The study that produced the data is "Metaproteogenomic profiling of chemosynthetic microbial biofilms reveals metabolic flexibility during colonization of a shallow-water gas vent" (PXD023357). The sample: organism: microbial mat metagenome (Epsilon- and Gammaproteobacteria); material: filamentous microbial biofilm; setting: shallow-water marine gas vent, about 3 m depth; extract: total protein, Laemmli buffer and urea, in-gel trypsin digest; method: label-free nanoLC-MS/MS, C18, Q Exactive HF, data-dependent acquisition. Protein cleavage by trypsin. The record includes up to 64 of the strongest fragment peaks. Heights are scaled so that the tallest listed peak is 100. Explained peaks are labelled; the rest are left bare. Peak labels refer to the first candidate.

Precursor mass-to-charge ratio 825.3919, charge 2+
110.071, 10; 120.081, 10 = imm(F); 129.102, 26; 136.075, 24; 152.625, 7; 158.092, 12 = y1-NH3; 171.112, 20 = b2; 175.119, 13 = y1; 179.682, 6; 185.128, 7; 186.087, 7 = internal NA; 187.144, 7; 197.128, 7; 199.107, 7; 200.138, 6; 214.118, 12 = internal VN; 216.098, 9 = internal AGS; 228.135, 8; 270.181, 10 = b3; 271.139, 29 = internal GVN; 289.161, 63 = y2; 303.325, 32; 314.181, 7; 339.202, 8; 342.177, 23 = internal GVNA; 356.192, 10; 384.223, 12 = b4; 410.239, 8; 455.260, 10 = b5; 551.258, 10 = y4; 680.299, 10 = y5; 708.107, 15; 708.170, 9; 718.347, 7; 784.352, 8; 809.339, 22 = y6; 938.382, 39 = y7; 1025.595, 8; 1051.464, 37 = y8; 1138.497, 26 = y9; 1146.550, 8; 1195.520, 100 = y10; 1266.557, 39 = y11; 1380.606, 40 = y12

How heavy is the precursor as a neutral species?
In daltons, 1648.769, from (m/z − 1.00728) × 2.

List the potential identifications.
IGVNAGSLEEEFDNR
Assignment confidence: 0.99